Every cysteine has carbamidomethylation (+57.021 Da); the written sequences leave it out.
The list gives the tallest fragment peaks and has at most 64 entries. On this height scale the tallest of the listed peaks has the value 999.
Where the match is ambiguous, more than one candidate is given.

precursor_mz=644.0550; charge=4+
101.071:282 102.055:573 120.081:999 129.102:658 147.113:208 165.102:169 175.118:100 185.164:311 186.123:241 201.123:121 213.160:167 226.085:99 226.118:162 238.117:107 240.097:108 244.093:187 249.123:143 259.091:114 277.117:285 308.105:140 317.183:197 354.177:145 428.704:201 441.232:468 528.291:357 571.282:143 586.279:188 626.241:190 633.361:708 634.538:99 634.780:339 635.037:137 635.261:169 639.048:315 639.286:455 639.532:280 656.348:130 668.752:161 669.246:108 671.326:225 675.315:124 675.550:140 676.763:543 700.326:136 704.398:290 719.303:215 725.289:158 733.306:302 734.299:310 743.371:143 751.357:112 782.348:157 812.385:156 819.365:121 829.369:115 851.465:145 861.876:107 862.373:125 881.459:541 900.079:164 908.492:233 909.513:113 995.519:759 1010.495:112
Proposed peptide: GKQQEEENEGSNILSGFAPEFLK with a sodium ion in place of a proton (+21.982 Da); the site is not settled
Probability correct: 90%
Lower-ranked matches: none
Observed mass: 2572.191 Da
Assigned peaks:
147.113,y1
633.361,y5
317.183,y5++
704.398,y6
851.465,y7
908.492,y8
995.519,y9
186.123,b2
571.282,b5
700.326,b6
829.369,b7
676.763,b12++
733.306,b13++
861.876,b16++
129.102,y1-H2O
101.071,Imm-Q
102.055,Imm-E
120.081,Imm-F
862.373,b16++ 13C

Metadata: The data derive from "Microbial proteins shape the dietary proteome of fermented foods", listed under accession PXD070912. Recorded for this sample: material: tempeh; extract: SDS lysate, S-Trap tryptic peptides. Protease: trypsin. Acquisition: HCD on Orbitrap Exploris 480.